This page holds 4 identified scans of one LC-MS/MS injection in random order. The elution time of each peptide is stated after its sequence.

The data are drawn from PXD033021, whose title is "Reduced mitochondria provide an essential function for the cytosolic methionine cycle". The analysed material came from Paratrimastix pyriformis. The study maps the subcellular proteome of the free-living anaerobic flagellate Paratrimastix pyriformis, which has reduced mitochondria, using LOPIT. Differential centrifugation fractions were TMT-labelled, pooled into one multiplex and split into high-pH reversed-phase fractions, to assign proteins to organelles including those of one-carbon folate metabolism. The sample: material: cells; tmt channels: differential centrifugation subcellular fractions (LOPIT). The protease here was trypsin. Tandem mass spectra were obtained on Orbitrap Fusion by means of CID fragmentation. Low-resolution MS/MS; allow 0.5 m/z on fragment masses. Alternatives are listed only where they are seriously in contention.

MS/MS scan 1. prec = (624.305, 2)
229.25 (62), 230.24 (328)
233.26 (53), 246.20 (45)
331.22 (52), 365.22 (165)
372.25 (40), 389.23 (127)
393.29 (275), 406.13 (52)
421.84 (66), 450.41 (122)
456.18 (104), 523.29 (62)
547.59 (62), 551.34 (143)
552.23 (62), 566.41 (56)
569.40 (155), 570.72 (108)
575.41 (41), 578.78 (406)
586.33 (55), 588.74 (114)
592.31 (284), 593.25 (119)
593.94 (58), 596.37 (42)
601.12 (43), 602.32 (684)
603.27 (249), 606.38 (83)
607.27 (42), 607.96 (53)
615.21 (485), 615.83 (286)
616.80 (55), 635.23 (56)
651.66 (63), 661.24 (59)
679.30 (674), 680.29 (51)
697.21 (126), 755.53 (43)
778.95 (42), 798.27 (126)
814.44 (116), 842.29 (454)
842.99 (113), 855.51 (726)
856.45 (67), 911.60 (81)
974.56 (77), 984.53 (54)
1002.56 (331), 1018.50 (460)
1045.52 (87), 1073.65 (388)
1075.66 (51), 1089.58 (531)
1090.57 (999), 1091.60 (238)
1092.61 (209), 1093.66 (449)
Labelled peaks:
229.25  y2-17
246.20  y2
365.22  a1
389.23  y3-17
393.29  b1
406.13  y3
450.41  b2
523.29  a3
551.34  b3
569.40  y4
615.21  parent-18^2+
679.30  b4
697.21  y5
798.27  y6
814.44  a5
842.29  b5
855.51  y7
856.45  y7 iso1
974.56  a6
984.53  b6-18
1002.56  b6
1045.52  a7
1073.65  b7
Candidate: (tmt)-YGTQYC(cam)AR, 0.99
Retention time: 47.0 min

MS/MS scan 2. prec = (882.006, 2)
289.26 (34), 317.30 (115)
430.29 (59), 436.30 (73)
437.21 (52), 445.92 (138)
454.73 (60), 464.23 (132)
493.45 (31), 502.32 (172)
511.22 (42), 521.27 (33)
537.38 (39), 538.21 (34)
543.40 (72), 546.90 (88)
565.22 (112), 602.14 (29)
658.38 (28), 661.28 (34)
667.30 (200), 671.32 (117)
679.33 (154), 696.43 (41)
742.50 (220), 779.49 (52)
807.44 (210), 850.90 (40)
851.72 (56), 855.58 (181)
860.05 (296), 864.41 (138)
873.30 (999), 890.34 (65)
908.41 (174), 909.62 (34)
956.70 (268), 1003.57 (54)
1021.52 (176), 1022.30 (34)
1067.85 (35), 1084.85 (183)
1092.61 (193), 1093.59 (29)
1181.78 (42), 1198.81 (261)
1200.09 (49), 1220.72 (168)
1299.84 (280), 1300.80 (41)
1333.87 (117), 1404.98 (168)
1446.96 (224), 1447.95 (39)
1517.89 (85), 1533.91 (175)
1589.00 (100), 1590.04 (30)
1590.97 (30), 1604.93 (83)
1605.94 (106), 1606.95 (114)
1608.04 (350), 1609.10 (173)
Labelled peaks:
289.26  a1
317.30  b1
430.29  y4
436.30  a2
464.23  b2
537.38  a3
543.40  y5
565.22  b3
661.28  b4-18
671.32  y6
679.33  b4
742.50  y7
779.49  a5
807.44  b5
855.58  y8
873.30  parent-18^2+
890.34  b6-18
908.41  b6
956.70  y9
1003.57  b7-18
1021.52  b7
1084.85  y10
1092.61  b8
1093.59  b8 iso1
1181.78  y11-17
1198.81  y11
1220.72  b9
1299.84  y12
1300.80  y12 iso1
1333.87  b10
1404.98  b11
1446.96  y13
1447.95  y13 iso1
1517.89  b12
1589.00  b13
1590.04  b13 iso1
Candidate: (tmt)-SFTNQTLAQLAIAR, 0.99
Retention time: 114.9 min

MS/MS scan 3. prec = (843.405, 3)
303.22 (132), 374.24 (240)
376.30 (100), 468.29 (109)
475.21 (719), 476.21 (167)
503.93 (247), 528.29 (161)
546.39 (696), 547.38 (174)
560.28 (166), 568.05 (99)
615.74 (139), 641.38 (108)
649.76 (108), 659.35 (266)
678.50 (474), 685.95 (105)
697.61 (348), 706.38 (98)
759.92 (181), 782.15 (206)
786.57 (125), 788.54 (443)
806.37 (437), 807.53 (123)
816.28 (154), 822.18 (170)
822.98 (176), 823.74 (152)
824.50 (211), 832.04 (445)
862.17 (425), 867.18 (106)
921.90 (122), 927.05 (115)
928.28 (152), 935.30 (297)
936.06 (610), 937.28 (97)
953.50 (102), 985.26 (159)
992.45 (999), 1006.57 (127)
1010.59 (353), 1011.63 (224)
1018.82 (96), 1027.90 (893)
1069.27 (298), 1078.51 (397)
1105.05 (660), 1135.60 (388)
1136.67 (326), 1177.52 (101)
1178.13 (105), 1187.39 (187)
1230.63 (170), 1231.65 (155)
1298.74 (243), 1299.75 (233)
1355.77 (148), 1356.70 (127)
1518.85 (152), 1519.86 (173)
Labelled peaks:
303.22  y2
374.24  y3
475.21  y4
476.21  y4 iso1
528.29  y5-18
546.39  y5
547.38  y5 iso1
615.74  y11^2+
641.38  y6-18
659.35  y6
678.50  b10^2+
697.61  y12^2+
706.38  b4
759.92  b11^2+
788.54  b12^2+
806.37  y7
807.53  y7 iso1
862.17  b13^2+
953.50  y8
992.45  b15^2+
1006.57  b7
1010.59  y9
1011.63  y9 iso1
1027.90  b16^2+
1069.27  b17-18^2+
1135.60  b8
1136.67  b8 iso1
1177.52  b19^2+
1230.63  y11
1231.65  y11 iso1
1298.74  b9
1299.75  b9 iso1
1355.77  b10
1356.70  b10 iso1
1518.85  b11
1519.86  b11 iso1
Candidate: (tmt)-SLFEDNAEYGYGM(ox)FLATAQR, 0.99
Retention time: 133.5 min

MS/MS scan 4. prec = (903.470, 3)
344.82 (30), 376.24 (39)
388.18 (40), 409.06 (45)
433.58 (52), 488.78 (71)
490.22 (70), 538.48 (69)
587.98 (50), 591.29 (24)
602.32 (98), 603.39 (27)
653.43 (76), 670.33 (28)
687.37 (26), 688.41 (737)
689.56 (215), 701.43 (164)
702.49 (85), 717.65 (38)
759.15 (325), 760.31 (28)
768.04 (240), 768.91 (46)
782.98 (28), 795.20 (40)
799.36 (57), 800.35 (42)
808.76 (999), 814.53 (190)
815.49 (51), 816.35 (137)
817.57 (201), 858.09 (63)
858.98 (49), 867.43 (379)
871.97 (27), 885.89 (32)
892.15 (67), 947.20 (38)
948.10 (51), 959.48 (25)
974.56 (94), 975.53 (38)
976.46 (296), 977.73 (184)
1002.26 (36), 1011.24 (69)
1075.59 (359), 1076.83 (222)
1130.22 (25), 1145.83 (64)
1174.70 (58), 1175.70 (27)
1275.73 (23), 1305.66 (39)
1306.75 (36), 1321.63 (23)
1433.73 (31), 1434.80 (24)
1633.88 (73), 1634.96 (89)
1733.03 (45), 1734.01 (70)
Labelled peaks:
344.82  y5^2+
376.24  y1
488.78  y7^2+
490.22  y3
538.48  y8^2+
587.98  y9^2+
591.29  y4
602.32  b4
603.39  b4 iso1
653.43  b10^2+
670.33  y5-18
688.41  y5
689.56  y5 iso1
701.43  b5
759.15  b12-18^2+
768.04  b12^2+
799.36  y6-17
808.76  b13-18^2+
814.53  b6
815.49  b6 iso1
816.35  y6
817.57  b13^2+
858.09  b14-18^2+
867.43  b14^2+
947.20  b15^2+
948.10  y15^2+
959.48  y7-17
974.56  b7
975.53  b7 iso1
976.46  y7
1075.59  y8
1174.70  y9
1175.70  y9 iso1
1275.73  y10
1305.66  b10
1306.75  b10 iso1
1433.73  b11
1434.80  b11 iso1
1633.88  b13
1634.96  b13 iso1
1733.03  b14
Candidate: (tmt)-ATTVVLC(cam)GNC(cam)QTVVC(cam)QPTGGK(tmt), 0.99
Retention time: 95.5 min